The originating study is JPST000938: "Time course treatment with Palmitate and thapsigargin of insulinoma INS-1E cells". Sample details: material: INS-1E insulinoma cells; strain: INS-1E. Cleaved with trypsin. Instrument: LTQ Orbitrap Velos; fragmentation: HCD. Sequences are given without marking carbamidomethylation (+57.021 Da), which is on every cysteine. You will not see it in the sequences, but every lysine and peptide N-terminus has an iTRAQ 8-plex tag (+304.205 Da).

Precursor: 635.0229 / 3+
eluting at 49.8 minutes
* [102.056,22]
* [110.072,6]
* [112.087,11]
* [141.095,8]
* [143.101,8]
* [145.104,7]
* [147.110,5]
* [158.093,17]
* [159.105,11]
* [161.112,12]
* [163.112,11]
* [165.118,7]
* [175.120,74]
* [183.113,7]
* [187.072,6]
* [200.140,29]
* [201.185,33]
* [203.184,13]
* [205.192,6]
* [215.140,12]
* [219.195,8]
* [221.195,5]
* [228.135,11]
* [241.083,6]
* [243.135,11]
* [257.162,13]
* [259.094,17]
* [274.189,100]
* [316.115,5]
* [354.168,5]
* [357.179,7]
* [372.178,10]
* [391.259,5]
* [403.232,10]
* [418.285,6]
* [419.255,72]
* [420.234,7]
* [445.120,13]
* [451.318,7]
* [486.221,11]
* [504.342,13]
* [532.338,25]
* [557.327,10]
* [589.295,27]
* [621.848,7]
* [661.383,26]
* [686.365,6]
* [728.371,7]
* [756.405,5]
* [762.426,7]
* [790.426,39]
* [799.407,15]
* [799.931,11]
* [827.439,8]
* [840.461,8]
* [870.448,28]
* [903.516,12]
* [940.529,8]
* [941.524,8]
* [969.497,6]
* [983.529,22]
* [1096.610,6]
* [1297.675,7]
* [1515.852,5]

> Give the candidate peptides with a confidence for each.
NIEEILAARGEEVR (0.99)

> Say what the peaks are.
102.06 [imm(E)] | 112.09 [imm(R-NH3)] | 158.09 [y1-NH3+] | 175.12 [y1+] | 187.07 [int(GE)] | 215.14 [int(IE-CO)] | 241.08 [int(EE-H2O)] | 243.14 [int(IE)] | 257.16 [y2-NH3+] | 259.09 [int(EE)] | 274.19 [y2+] | 316.12 [int(GEE)] | 354.17 [int(IEE-H2O)] | 372.18 [int(IEE)] | 391.26 [a1+] | 403.23 [y3+] | 419.26 [b1+] | 504.34 [a2+] | 532.34 [b2+] | 557.33 [y10++] | 589.30 [y5+] | 621.85 [y11++] | 661.38 [b3+] | 686.37 [y12++] | 728.37 [y6-NH3+] | 762.43 [a4+] | 790.43 [b4+] | 799.41 [y7-NH3+] | 870.45 [y8-NH3+] | 903.52 [b5+] | 983.53 [y9-NH3+] | 1096.61 [y10-NH3+]

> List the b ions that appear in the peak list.
b1, b2, b3, b4 and b5.

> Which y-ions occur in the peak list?
y1, y2, y3, y5, y10, y11 and y12.

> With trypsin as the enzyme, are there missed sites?
1, located after R9.

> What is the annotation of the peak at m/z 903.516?
Peak at m/z 903.516, assigned b5+: the first 5 residues (NIEEI), charge 1+.